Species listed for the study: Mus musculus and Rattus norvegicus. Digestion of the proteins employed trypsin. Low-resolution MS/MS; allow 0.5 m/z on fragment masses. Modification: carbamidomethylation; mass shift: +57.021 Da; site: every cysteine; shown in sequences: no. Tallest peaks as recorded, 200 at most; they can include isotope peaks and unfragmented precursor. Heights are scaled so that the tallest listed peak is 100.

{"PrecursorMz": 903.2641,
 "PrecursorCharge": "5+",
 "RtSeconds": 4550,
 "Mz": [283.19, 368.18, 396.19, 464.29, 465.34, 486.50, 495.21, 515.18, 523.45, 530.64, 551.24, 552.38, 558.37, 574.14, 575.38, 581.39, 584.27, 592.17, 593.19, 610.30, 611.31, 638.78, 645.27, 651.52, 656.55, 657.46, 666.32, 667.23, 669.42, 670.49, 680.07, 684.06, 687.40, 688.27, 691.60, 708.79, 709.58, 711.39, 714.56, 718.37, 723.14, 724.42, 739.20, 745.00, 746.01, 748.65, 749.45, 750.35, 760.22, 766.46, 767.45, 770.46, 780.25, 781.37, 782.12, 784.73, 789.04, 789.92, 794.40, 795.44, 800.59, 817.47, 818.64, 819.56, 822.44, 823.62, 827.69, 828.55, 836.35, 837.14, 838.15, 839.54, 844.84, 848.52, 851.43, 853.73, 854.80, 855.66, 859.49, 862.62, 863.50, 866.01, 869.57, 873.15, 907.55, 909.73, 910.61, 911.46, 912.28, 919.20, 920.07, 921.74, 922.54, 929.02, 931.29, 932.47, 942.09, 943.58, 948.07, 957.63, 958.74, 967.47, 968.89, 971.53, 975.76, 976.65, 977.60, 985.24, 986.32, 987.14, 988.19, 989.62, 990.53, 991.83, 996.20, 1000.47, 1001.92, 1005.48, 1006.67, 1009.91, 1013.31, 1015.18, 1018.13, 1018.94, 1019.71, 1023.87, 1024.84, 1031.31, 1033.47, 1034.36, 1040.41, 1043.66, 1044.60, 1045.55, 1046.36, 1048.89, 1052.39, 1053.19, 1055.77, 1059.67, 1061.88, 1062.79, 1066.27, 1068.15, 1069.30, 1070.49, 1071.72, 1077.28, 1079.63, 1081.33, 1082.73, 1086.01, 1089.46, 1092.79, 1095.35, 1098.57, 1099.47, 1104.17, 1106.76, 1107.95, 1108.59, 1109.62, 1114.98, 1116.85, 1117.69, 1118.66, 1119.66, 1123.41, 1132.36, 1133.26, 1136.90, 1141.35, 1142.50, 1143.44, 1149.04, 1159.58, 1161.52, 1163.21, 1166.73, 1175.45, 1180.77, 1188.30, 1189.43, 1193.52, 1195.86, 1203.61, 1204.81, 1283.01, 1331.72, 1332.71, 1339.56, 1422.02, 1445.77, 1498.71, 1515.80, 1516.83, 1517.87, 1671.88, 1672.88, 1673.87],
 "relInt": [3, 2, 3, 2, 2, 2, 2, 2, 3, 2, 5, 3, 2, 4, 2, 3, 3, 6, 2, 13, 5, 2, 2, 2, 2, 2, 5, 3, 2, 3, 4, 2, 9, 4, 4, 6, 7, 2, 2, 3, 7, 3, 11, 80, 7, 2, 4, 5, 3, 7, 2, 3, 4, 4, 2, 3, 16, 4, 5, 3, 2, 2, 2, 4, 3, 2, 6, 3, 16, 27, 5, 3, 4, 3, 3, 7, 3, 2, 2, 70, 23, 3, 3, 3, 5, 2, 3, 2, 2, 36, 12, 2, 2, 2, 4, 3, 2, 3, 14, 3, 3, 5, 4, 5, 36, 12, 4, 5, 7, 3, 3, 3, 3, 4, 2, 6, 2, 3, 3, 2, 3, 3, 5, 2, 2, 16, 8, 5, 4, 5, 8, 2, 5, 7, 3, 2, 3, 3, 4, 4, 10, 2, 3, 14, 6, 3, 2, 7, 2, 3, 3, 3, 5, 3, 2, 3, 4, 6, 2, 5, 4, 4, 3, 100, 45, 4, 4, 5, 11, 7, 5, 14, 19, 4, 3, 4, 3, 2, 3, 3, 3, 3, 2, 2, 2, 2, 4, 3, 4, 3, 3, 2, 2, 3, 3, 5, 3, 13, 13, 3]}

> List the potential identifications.
TPDFLLSQSVDQLARPPSLSQPGQLIFCGSIDHLKDNVYR [99%]

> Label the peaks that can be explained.
551.24 is y4, 666.32 is y5, 687.40 is b6, 688.27 is b6+i, 789.04 is y13²⁺, 794.40 is y6, 795.44 is y6+i, 836.35 is b15²⁺, 862.62 is y14²⁺, 907.55 is y7, 919.20 is y15²⁺, 948.07 is y25³⁺, 975.76 is y16²⁺, 1023.87 is y27³⁺, 1044.60 is y8, 1068.15 is y18²⁺ or b20-H2O²⁺, 1116.85 is y19²⁺, 1132.36 is b21-H2O²⁺, 1141.35 is b21²⁺, 1142.50 is y30³⁺ or y9-NH3, 1159.58 is y9, 1203.61 is b11, 1331.72 is b12, 1332.71 is b12+i, 1515.80 is b14, 1671.88 is b15, 1672.88 is b15+i

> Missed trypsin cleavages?
Cleavage was missed after K35, for a total of 1.

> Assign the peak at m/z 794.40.
The signal at m/z 794.40 corresponds to y6, namely the last 6 residues (KDNVYR), charge 1+.

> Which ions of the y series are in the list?
y4, y5, y6, y7, y8, y9, y13, y14, y15, y16, y19, y25 and y27.